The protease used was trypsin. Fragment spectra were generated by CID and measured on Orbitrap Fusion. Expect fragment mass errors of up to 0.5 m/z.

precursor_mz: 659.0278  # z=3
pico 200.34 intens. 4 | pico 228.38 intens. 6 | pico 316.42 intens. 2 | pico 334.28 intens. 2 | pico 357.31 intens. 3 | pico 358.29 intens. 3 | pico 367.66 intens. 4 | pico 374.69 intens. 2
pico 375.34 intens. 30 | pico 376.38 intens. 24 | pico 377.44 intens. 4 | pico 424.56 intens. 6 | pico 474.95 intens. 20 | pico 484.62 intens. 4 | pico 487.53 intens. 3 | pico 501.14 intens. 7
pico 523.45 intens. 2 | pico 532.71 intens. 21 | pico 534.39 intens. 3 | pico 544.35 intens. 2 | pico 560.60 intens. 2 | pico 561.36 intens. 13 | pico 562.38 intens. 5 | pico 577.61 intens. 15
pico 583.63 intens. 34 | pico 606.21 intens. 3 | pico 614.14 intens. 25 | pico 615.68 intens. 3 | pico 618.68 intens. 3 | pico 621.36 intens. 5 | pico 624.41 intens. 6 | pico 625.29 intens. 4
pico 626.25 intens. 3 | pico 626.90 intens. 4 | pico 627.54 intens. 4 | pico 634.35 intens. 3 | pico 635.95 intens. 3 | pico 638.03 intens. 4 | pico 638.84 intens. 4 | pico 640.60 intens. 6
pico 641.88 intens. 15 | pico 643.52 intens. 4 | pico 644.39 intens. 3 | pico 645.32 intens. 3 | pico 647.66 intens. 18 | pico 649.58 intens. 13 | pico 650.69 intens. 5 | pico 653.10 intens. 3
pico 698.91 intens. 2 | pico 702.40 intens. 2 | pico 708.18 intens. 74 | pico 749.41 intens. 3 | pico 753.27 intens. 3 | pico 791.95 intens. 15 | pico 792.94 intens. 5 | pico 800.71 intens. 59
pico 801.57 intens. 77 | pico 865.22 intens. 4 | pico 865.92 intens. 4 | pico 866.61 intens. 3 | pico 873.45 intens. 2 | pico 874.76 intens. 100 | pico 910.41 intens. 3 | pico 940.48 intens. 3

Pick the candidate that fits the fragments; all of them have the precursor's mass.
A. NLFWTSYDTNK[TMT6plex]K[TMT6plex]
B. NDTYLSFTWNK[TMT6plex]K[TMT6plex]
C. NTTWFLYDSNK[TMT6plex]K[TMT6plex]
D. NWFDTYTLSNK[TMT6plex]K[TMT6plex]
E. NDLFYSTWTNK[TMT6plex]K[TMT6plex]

A, peptide NLFWTSYDTNK[TMT6plex]K[TMT6plex]. How many b and y ions does each candidate match? 13 for A, 6 for B, 5 for C, 4 for D and 8 for E.

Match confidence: 0.99
Matched peaks:
474.95  y4 2+
532.71  y5 2+ +D
614.14  y6 2+ +Y
708.18  y8 2+ +TS
874.76  y10 2+ +FW
583.63  y10 3+
228.38  b2 +NL
561.36  b4 +FW
749.41  b6 +TS
800.71  b11 2+
577.61  y10-H2O 3+
357.31  b3-H2O
200.34  a2
375.34  b3 or b6 2+
562.38  b4 M+1